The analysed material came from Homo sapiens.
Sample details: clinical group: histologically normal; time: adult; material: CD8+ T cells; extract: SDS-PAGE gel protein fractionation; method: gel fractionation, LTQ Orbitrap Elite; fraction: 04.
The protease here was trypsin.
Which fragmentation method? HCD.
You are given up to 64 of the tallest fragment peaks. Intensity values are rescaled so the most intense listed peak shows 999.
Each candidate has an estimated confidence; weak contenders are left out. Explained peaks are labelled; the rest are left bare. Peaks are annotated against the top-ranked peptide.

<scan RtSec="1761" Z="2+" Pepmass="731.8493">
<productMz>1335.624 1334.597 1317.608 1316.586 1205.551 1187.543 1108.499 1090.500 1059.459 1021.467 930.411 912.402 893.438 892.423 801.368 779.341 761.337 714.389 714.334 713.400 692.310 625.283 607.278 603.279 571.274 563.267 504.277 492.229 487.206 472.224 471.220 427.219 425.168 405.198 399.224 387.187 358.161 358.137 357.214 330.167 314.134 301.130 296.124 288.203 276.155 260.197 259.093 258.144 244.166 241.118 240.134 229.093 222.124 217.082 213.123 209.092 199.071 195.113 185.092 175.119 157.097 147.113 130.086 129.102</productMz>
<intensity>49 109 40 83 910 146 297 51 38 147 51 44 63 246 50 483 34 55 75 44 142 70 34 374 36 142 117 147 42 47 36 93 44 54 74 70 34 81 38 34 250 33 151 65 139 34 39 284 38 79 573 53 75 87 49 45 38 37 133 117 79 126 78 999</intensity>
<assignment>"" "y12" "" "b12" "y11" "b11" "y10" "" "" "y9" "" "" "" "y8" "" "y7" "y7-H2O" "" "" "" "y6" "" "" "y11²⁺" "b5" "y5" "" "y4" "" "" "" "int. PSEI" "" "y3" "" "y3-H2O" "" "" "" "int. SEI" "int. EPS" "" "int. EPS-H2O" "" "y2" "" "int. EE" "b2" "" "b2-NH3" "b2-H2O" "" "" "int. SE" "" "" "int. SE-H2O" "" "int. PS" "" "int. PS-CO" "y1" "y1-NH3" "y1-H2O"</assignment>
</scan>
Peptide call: KEPSEISEASEEK
Match confidence: 99%
Lower-ranked matches: none
Formula: C60H99N15O27
Precursor error: +0.4 ppm
Matched intensity: 79%
Bond coverage: 12 of 12
Protein match: Histone-lysine N-methyltransferase SETD1A (SETD1A, O15047)
Protein positions: 898-910
Order not shown by the fragments: none